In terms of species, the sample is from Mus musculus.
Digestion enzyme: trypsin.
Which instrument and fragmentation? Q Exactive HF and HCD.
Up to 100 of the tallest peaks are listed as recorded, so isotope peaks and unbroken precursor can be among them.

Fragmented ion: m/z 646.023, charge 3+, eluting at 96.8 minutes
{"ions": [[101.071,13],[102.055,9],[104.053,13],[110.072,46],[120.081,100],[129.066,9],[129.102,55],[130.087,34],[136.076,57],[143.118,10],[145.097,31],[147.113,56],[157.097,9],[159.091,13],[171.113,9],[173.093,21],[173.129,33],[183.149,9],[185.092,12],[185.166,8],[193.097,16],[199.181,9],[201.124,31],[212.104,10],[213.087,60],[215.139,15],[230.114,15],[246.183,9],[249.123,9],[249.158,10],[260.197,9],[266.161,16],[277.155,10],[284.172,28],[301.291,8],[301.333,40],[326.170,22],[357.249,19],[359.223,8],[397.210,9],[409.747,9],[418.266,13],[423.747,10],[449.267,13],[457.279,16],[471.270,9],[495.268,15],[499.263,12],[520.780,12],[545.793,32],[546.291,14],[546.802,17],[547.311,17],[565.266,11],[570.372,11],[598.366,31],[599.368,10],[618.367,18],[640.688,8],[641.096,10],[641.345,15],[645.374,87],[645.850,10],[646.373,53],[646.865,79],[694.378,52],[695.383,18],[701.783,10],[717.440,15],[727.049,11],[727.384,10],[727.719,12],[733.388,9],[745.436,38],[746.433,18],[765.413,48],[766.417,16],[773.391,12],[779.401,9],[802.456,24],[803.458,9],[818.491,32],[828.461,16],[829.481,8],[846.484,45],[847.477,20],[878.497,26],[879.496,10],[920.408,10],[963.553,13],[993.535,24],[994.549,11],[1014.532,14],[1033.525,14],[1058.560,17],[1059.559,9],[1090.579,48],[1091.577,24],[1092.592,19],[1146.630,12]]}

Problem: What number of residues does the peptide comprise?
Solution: Residues: 18.

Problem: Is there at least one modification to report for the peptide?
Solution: No modifications to list.

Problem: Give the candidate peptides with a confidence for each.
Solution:
1) GIRTGLFTPDLAFEATVK, 99%

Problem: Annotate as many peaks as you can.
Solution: 102.055 -> imm. E; 120.081 -> imm. F; 129.102 -> y1-18; 130.087 -> y1-17; 143.118 -> a2; 147.113 -> y1; 171.113 -> b2; 201.124 -> y4-17(2+); 246.183 -> y2; 326.170 -> PDL internal; 397.210 -> PDLA internal; 418.266 -> y4; 423.747 -> b8(2+); 520.780 -> b10-18(2+); 545.793 -> y10(2+); 546.291 -> y10(2+)+i; 547.311 -> y5; 570.372 -> a6; 598.366 -> b6; 599.368 -> b6+i; 694.378 -> y6; 695.383 -> y6+i; 717.440 -> a7; 745.436 -> b7; 765.413 -> y7; 766.417 -> y7+i; 818.491 -> a8; 846.484 -> b8; 878.497 -> y8; 879.496 -> y8+i; 993.535 -> y9; 1058.560 -> b10; 1059.559 -> b10+i; 1090.579 -> y10; 1091.577 -> y10+i